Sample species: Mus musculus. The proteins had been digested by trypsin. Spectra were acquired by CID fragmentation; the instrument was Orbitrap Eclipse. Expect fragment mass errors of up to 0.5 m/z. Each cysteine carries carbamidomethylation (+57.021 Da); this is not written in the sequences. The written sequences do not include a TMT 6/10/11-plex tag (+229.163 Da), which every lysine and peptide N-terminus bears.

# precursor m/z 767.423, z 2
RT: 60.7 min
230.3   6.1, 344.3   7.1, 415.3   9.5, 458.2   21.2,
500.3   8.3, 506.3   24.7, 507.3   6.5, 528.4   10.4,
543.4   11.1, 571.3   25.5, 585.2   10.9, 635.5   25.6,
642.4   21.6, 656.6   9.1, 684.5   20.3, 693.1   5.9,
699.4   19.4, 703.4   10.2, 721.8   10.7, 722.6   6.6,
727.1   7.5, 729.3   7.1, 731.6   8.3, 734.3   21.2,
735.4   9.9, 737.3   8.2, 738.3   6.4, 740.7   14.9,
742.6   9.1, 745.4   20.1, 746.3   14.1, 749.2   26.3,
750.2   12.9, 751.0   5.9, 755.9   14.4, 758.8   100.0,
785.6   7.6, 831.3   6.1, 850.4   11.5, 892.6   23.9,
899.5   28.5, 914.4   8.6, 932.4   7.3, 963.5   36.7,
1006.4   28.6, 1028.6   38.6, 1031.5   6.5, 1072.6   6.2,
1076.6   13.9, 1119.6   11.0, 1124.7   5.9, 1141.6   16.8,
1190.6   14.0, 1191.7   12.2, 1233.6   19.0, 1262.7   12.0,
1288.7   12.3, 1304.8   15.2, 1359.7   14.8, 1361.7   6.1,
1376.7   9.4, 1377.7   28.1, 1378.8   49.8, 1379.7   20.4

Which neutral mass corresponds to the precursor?
1532.831 Da; that is (m/z − 1.00728) times 2.

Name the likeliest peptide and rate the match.
ANLGVFTVCAPR
Assignment confidence: 99%

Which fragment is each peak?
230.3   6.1 unknown, 344.3   7.1 unknown, 415.3   9.5 b2, 458.2   21.2 unknown,
500.3   8.3 a3, 506.3   24.7 unknown, 507.3   6.5 unknown, 528.4   10.4 b3,
543.4   11.1 unknown, 571.3   25.5 unknown, 585.2   10.9 b4 or y5-17, 635.5   25.6 unknown,
642.4   21.6 unknown, 656.6   9.1 a5, 684.5   20.3 b5, 693.1   5.9 unknown,
699.4   19.4 unknown, 703.4   10.2 y6, 721.8   10.7 unknown, 722.6   6.6 unknown,
727.1   7.5 unknown, 729.3   7.1 unknown, 731.6   8.3 unknown, 734.3   21.2 unknown,
735.4   9.9 unknown, 737.3   8.2 unknown, 738.3   6.4 unknown, 740.7   14.9 unknown,
742.6   9.1 unknown, 745.4   20.1 unknown, 746.3   14.1 unknown, 749.2   26.3 unknown,
750.2   12.9 unknown, 751.0   5.9 unknown, 755.9   14.4 unknown, 758.8   100.0 precursor-18(2+),
785.6   7.6 unknown, 831.3   6.1 b6, 850.4   11.5 y7, 892.6   23.9 unknown,
899.5   28.5 unknown, 914.4   8.6 b7-18, 932.4   7.3 unknown, 963.5   36.7 unknown,
1006.4   28.6 y9, 1028.6   38.6 unknown, 1031.5   6.5 b8, 1072.6   6.2 unknown,
1076.6   13.9 unknown, 1119.6   11.0 y10, 1124.7   5.9 unknown, 1141.6   16.8 unknown,
1190.6   14.0 unknown, 1191.7   12.2 unknown, 1233.6   19.0 y11, 1262.7   12.0 b10,
1288.7   12.3 unknown, 1304.8   15.2 unknown, 1359.7   14.8 b11, 1361.7   6.1 unknown,
1376.7   9.4 unknown, 1377.7   28.1 unknown, 1378.8   49.8 unknown, 1379.7   20.4 unknown

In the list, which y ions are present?
y6, y7, y9, y10 and y11.

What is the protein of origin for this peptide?
Structural maintenance of chromosomes flexible hinge domain-containing protein 1 (Smchd1, Q6P5D8), residues 1326 to 1337.

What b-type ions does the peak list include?
b2, b3, b5, b6, b8, b10 and b11.

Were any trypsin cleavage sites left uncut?
Count: 0.